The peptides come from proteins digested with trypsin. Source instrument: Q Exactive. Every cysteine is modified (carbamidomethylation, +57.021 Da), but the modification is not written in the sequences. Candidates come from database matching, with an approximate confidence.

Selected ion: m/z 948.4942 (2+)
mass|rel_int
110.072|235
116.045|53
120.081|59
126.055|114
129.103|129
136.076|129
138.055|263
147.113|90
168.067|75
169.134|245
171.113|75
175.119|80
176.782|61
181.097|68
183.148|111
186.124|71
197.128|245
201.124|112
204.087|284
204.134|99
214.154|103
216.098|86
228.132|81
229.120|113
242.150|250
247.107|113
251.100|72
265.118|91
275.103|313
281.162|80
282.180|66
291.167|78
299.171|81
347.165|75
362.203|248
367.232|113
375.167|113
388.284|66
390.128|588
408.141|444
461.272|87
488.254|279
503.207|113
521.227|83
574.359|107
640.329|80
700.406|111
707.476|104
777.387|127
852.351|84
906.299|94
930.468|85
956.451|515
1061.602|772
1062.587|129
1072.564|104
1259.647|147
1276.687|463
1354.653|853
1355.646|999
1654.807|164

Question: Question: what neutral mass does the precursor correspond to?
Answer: Applying (m/z − 1.00728) × 2 yields 1894.974 Da.

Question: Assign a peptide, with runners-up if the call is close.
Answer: EYDLVNTPYNLLVASGK (99%)

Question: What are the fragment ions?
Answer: 1061.602 -> y10, 390.128 -> b3-H2O, 1276.687 -> y12, 408.141 -> b3, 275.103 -> b2-H2O, 488.254 -> internal PYNL, 362.203 -> y4, 129.103 -> y1-H2O, 136.076 -> imm Y, 375.167 -> internal PYN, 700.406 -> internal PYNLLV, 574.359 -> y6, 204.134 -> y2, 265.118 -> a2, 147.113 -> y1, 461.272 -> y5, 216.098 -> internal ASG, 521.227 -> b4, 291.167 -> y3, 186.124 -> y2-H2O

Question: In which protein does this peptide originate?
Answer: Ferric-chelate reductase 1 homolog isoform X1 (LOC413128, A0A7M7R890), residues 326 to 342.